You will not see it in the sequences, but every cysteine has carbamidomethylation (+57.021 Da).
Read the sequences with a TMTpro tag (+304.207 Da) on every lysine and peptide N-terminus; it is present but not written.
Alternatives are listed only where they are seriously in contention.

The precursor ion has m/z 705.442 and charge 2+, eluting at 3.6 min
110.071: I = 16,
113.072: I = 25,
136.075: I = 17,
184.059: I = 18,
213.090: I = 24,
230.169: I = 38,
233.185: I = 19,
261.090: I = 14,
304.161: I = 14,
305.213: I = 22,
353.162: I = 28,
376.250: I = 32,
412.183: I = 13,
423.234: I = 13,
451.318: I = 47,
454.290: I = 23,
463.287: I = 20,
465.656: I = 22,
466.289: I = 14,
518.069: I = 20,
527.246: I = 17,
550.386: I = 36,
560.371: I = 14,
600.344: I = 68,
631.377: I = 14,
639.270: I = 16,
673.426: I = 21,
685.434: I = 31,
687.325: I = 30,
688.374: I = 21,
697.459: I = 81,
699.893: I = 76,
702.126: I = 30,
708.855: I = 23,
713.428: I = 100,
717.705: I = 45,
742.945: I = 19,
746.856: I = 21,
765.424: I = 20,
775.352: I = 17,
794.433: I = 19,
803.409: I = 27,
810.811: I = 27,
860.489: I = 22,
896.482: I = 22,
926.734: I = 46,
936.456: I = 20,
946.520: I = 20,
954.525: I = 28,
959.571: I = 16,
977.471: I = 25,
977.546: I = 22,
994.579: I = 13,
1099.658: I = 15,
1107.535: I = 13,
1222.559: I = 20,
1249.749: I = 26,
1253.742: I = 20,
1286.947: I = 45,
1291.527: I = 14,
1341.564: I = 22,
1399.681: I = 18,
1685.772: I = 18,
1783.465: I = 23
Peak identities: 451.318 is y1, 550.386 is y2, 697.459 is y3, 376.250 is b1, 463.287 is b2, 600.344 is b3, 713.428 is b4, 860.489 is b5, 959.571 is b6, 685.434 is a4, 110.071 is H immonium, 305.213 is intact tag
Potential peptides: {"ASHIFVK": "secure"}
Modifications: only the fixed ones; Formula: C54[13C]14H110N12[15N]4O15; Monoisotopic mass: 1408.8688 Da; Bonds covered: 6 of 6; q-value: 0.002; Observed mass: 1408.869 Da; Termini: one end was not made by the enzyme

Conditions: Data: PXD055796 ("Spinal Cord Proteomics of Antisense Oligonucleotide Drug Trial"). This sample is of Homo sapiens origin. The sample: run type: fraction series; material: spinal cord tissue; extract: high-pH reversed-phase peptide fraction; fraction: 24. Digestion protease: trypsin. Spectra were acquired by HCD fragmentation; the instrument was Orbitrap Astral.